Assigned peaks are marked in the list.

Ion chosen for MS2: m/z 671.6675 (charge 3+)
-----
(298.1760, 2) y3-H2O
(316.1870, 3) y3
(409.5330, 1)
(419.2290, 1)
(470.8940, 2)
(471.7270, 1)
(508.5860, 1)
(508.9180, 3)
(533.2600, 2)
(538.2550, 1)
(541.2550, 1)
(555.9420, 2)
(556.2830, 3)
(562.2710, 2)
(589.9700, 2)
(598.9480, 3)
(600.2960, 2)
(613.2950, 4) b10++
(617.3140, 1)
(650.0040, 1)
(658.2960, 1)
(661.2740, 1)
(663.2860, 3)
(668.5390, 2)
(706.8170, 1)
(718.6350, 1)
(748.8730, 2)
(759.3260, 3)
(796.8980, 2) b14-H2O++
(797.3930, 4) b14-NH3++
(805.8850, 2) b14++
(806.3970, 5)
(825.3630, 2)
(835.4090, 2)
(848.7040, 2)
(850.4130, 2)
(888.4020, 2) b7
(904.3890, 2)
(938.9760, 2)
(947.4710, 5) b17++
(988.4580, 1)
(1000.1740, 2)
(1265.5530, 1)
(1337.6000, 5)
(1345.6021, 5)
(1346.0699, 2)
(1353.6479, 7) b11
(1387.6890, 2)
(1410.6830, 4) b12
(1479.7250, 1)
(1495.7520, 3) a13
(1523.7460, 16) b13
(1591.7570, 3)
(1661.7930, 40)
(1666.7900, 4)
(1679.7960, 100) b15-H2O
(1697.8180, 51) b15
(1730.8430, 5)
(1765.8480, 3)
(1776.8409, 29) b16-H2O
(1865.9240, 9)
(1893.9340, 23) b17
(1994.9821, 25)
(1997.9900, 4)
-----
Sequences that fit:
* HKVYAC[Carbamidomethyl]EVTHQGLSSPVT | 0.65
Neutral mass: 2011.981 Da

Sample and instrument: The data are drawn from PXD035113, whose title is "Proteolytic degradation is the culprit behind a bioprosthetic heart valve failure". Source species: Homo sapiens. The proteins underwent trypsin digestion. Instrument = maXis.